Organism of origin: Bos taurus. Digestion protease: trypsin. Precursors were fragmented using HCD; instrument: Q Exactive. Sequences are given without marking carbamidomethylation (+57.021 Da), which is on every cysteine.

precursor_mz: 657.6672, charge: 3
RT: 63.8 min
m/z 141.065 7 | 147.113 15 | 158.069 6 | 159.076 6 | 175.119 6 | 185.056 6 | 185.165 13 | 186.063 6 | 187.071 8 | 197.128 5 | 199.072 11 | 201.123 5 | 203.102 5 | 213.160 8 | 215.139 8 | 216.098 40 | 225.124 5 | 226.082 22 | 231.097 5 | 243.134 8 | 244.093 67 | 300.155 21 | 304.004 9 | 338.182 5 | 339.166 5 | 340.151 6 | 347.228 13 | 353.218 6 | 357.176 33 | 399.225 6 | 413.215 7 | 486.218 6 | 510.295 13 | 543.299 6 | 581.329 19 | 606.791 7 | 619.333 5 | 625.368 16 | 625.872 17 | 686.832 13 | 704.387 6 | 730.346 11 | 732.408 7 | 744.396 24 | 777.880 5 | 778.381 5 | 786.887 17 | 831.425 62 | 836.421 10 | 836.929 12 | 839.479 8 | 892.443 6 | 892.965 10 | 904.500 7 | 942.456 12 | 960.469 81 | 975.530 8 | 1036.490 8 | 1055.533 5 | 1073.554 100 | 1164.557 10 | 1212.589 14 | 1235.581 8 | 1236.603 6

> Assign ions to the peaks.
147.113 -> y1 +K | 619.333 -> y5 | 732.408 -> y6 +L | 892.443 -> y7 +C | 1036.490 -> y9 +GS | 1164.557 -> y11 +GA | 1235.581 -> y12 +A | 686.832 -> y13++ +H | 730.346 -> y14++ +S | 786.887 -> y15++ +I | 836.421 -> y16++ +V | 892.965 -> y17++ +L | 187.071 -> b2 +AD | 300.155 -> b3 +L | 399.225 -> b4 +V | 777.880 -> y15-H2O++ | 778.381 -> y15-NH3++ | 581.329 -> b6-H2O | 159.076 -> a2 | 216.098 -> AGS internal | 338.182 -> ISH internal | 836.929 -> y16++ 13C

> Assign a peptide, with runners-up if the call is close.
ADLVISHAGAGSCLETLEK
Confidence in the match: firm